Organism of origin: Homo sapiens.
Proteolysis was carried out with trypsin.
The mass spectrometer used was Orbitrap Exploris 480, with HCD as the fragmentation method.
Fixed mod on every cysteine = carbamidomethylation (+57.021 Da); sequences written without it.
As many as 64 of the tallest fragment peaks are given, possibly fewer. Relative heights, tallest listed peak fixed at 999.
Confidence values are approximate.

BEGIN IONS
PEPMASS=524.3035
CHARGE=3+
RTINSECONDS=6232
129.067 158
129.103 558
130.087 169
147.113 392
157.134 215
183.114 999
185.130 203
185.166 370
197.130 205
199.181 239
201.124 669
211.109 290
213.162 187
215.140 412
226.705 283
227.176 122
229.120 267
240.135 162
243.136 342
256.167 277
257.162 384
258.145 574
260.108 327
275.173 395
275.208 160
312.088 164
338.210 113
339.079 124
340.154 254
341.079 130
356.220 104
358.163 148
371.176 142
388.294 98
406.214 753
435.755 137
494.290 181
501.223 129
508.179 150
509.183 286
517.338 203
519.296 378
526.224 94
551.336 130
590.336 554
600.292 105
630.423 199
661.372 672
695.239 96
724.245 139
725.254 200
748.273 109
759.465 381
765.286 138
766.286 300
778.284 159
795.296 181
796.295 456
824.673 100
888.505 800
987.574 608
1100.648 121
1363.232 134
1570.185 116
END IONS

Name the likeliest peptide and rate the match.
EVEIIVEELELKK (prob. 0.99)

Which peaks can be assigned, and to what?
[(147.113, "y1"), (275.208, "y2"), (388.294, "y3"), (517.338, "y4"), (630.423, "y5"), (759.465, "y6"), (888.505, "y7"), (987.574, "y8"), (494.290, "y8++"), (1100.648, "y9"), (229.120, "b2"), (358.163, "b3"), (129.103, "y1-H2O"), (130.087, "y1-NH3"), (435.755, "y7-H2O++"), (211.109, "b2-H2O"), (340.154, "b3-H2O"), (201.124, "a2"), (338.210, "internal-EII-H2O"), (356.220, "internal-EII"), (501.223, "internal-EELE")]

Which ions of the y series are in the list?
y1, y2, y3, y4, y5, y6, y7, y8 and y9.